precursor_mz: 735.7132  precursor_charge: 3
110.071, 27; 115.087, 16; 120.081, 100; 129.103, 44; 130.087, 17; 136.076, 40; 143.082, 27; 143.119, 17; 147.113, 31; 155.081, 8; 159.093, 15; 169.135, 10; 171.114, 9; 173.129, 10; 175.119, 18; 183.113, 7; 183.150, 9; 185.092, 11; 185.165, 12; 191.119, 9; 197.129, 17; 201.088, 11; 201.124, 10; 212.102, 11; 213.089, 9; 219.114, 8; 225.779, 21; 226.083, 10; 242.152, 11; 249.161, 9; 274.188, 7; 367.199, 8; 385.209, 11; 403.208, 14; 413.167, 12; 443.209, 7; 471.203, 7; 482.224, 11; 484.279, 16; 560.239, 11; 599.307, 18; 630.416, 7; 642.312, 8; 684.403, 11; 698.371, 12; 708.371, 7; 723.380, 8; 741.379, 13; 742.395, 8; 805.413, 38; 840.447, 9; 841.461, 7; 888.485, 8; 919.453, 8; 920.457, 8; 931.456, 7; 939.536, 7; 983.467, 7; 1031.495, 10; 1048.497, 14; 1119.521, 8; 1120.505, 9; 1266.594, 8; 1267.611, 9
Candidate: AAVDPSTVVVFAENPDAEFVK - 90%
Calculated monoisotopic mass: 2204.1001 Da
Matched intensity: 48%
Bonds covered: 11 of 20
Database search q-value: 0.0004
Measured neutral mass: 2204.118 Da
Fragment ions:
110.071, 27 = none; 115.087, 16 = a2+; 120.081, 100 = Imm-F; 129.103, 44 = y1-H2O+; 130.087, 17 = y1-NH3+; 136.076, 40 = none; 143.082, 27 = b2+; 143.119, 17 = none; 147.113, 31 = y1+; 155.081, 8 = none; 159.093, 15 = none; 169.135, 10 = none; 171.114, 9 = none; 173.129, 10 = none; 175.119, 18 = none; 183.113, 7 = none; 183.150, 9 = none; 185.092, 11 = none; 185.165, 12 = none; 191.119, 9 = none; 197.129, 17 = y3++; 201.088, 11 = none; 201.124, 10 = none; 212.102, 11 = none; 213.089, 9 = none; 219.114, 8 = none; 225.779, 21 = none; 226.083, 10 = none; 242.152, 11 = b3+; 249.161, 9 = none; 274.188, 7 = none; 367.199, 8 = none; 385.209, 11 = int PSTV; 403.208, 14 = y7++; 413.167, 12 = int PDAE; 443.209, 7 = none; 471.203, 7 = none; 482.224, 11 = none; 484.279, 16 = int PSTVV; 560.239, 11 = int PDAEF; 599.307, 18 = none; 630.416, 7 = none; 642.312, 8 = b7+; 684.403, 11 = none; 698.371, 12 = none; 708.371, 7 = none; 723.380, 8 = none; 741.379, 13 = b8+; 742.395, 8 = none; 805.413, 38 = y7+; 840.447, 9 = b9+; 841.461, 7 = none; 888.485, 8 = none; 919.453, 8 = y8+; 920.457, 8 = y8+ iso1; 931.456, 7 = none; 939.536, 7 = none; 983.467, 7 = none; 1031.495, 10 = none; 1048.497, 14 = y9+; 1119.521, 8 = none; 1120.505, 9 = none; 1266.594, 8 = y11+; 1267.611, 9 = none

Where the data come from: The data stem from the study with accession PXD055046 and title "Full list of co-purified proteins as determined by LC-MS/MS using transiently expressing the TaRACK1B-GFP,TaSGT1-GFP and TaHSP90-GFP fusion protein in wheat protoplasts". The sample under study is from Triticum aestivum. Sample details: material: protoplasts; genotype: transient expression of TaSGT1-GFP; treatment: bait TaSGT1-GFP; time: 16 h after transfection; extract: immunoprecipitation eluate. The peptides result from digestion with trypsin. Which fragmentation method? HCD.